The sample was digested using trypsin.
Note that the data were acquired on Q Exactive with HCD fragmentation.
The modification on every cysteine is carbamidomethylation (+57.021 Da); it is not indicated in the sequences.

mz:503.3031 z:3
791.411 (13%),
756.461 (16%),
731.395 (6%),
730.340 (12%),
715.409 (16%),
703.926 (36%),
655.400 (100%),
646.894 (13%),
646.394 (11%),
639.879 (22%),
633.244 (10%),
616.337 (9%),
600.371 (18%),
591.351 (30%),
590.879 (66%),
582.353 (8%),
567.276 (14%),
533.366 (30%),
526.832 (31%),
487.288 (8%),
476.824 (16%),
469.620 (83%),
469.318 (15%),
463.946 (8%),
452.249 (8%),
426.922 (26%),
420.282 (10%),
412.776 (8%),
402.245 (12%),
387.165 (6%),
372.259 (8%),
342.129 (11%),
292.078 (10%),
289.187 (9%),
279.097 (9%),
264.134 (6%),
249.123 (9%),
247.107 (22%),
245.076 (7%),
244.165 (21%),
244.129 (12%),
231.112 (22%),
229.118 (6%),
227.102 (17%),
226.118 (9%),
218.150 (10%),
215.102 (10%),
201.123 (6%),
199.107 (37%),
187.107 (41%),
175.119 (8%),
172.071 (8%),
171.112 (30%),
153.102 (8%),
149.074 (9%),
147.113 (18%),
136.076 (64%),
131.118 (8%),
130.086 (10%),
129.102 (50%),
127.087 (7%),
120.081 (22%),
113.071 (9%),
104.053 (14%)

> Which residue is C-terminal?
K = lysine.

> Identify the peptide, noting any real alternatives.
- TPEDIIAVRPLRK (prob. 0.99)

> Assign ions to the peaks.
655.400 y11 2+
469.620 y12 3+
590.879 y10 2+
129.102 y1-H2O
199.107 b2
703.926 y12 2+
171.112 a2
533.366 y9 2+
147.113 y1
476.824 y8 2+
646.894 y11-H2O 2+ isotope
646.394 y11-H2O 2+
342.129 internal-PED
420.282 y7 2+
130.086 y1-NH3